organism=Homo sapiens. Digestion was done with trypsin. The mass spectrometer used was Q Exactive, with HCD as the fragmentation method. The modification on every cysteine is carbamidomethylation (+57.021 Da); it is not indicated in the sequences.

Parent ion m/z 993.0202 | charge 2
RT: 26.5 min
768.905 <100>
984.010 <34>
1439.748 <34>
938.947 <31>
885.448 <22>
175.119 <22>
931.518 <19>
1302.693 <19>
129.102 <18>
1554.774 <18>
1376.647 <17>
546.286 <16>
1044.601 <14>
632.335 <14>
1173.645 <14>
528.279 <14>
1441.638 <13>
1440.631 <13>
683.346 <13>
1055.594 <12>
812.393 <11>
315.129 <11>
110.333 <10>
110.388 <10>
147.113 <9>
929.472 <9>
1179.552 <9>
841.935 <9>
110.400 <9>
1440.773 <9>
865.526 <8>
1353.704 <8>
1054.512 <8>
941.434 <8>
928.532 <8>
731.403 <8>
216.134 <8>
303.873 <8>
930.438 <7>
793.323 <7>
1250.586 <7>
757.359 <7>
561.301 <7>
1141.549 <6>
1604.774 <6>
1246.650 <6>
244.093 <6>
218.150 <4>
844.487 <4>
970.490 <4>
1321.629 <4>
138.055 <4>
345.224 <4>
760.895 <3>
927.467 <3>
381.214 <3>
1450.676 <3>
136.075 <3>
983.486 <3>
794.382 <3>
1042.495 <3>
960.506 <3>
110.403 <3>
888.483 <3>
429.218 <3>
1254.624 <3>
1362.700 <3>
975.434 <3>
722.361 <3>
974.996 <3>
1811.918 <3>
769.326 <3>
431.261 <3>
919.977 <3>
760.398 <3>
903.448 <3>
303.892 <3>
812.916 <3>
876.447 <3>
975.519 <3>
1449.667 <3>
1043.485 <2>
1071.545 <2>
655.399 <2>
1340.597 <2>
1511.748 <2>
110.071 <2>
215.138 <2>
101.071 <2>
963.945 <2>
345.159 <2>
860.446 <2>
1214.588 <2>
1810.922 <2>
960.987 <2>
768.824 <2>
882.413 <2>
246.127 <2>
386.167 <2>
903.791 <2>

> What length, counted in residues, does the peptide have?
Residue count: 18.

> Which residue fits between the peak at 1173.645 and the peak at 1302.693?
The spacing comes out at 129.048. That corresponds to glutamate (E), residue mass 129.043.

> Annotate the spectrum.
y1 +R (175.119), y3 +AV (345.224), y5 +SE (561.301), y6 +A (632.335), y7 +V (731.403), y8 +L (844.487), y9 +S (931.518), y10 +L (1044.601), y11 +E (1173.645), y12 +E (1302.693), y13 +H (1439.748), y14 +D (1554.774), y15++ +K (841.935), y16++ +S (885.448), b2 +SK (216.134), b4 +SK (431.261), b5 +D (546.286), b6 +H (683.346), b7 +E (812.393), b8 +E (941.434), b9 +L (1054.512), b10 +S (1141.549), b11 +L (1254.624), b12 +V (1353.704), b14 +AS (1511.748), b17 +EAV (1810.922), y16-H2O++ (876.447), b5-H2O (528.279), b7-H2O (794.382), prec-H2O++ (984.010), H immonium (110.071), b17 isotope (1811.918)

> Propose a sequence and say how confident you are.
SKSKDHEELSLVASEAVR
Assignment confidence: near certain, 99%